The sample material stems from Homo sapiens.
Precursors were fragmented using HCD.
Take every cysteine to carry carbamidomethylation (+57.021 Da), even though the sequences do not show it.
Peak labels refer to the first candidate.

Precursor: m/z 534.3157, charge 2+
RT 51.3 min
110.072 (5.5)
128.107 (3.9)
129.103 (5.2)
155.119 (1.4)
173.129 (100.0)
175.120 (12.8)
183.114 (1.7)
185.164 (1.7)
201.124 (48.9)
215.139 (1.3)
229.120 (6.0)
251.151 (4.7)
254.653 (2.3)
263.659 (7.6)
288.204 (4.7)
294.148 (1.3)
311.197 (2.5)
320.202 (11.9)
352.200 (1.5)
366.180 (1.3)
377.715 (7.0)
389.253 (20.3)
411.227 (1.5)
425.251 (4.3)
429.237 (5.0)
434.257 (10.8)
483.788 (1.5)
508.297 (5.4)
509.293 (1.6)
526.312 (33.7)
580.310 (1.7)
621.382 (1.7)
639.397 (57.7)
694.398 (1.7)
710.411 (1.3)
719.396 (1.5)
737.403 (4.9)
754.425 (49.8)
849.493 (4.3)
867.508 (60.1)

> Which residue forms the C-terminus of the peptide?
Arginine, i.e. R.

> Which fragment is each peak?
175.12 = y1+ | 288.20 = y2+ | 389.25 = y3+ | 526.31 = y4+ | 263.66 = y4++ | 639.40 = y5+ | 320.20 = y5++ | 754.43 = y6+ | 377.72 = y6++ | 867.51 = y7+ | 434.26 = y7++ | 483.79 = y8++ | 201.12 = b2+ | 429.24 = b4+ | 508.30 = y4-H2O+ | 254.65 = y4-H2O++ | 621.38 = y5-H2O+ | 311.20 = y5-H2O++ | 737.40 = y6-NH3+ | 849.49 = y7-H2O+ | 425.25 = y7-H2O++ | 183.11 = b2-H2O+ | 411.23 = b4-H2O+ | 173.13 = a2+ | 215.14 = internal TL | 229.12 = internal ID | 251.15 = internal IH | 352.20 = internal IHT | 366.18 = internal DIH | 110.07 = immonium H

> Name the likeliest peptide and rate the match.
TVIDIHTLR
How sure: 99%

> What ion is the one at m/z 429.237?
At m/z 429.237: b4+, corresponding to the first 4 residues (TVID), charge 1+.